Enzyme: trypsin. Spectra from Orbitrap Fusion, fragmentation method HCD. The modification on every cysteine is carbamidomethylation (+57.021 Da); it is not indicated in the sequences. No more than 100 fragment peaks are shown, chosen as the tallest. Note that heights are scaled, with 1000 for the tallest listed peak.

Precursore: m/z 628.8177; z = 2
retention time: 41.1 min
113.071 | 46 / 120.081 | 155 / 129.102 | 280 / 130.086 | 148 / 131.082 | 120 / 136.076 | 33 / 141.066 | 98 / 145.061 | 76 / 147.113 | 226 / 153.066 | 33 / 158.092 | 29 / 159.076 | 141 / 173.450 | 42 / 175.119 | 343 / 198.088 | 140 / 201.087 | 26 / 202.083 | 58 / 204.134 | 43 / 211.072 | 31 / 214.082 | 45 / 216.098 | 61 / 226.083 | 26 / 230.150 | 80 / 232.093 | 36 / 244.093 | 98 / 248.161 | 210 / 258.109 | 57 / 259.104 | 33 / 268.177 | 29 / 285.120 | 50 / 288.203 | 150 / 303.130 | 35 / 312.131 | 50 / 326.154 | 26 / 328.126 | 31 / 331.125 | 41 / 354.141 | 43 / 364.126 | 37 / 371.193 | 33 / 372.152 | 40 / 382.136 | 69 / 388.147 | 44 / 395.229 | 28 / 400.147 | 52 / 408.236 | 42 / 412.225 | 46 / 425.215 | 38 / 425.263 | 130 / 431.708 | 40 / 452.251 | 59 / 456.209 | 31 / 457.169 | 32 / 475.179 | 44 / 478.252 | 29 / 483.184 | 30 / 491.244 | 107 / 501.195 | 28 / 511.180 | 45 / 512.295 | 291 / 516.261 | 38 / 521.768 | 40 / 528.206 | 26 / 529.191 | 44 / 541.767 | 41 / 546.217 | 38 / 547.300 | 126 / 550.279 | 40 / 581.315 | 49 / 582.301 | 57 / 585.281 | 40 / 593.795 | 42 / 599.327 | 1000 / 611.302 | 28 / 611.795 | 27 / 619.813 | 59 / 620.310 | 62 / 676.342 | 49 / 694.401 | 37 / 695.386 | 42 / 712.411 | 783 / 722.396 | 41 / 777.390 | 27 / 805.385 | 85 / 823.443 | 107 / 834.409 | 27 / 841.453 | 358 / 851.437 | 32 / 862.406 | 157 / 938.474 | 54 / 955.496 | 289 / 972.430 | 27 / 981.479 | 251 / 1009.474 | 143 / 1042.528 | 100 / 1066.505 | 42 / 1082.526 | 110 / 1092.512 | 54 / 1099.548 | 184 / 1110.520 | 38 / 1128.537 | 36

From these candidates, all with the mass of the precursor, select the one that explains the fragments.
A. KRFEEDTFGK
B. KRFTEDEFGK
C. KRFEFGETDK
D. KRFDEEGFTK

(D)
Ion types: b and y; matched: 7 for A, 6 for B, 4 for C and 13 for D.

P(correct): 0.99
Matched peaks: 129.102 (y1-H2O) | 981.479 (a8) | 147.113 (y1) | 248.161 (y2) | 862.406 (b7) | 120.081 (immonium F) | 130.086 (y1-NH3) | 1009.474 (b8) | 547.300 (b4) | 1082.526 (a9) | 805.385 (b6) | 230.150 (y2-H2O) | 620.310 (precursor-NH3²⁺) | 452.251 (y4) | 619.813 (precursor-H2O²⁺) | 1092.512 (b9-H2O) | 676.342 (b5) | 431.708 (b7²⁺) | 1110.520 (b9) | 1128.537 (y9) | 268.177 (b2-NH3) | 395.229 (y3) | 777.390 (a6) | 834.409 (a7) | 972.430 (y8)
Likely co-fragmented peptide: ASGSNELSSHIR/2 at m/z 629.31, with 159.076 (b2) | 175.119 (y1) | 216.098 (b3) | 288.203 (y2) | 303.130 (b4) | 425.263 (y3) | 512.295 (y4) | 546.217 (b6) | 599.327 (y5) | 712.411 (y6) | 841.453 (y7) | 955.496 (y8) | 1042.528 (y9) | 1099.548 (y10)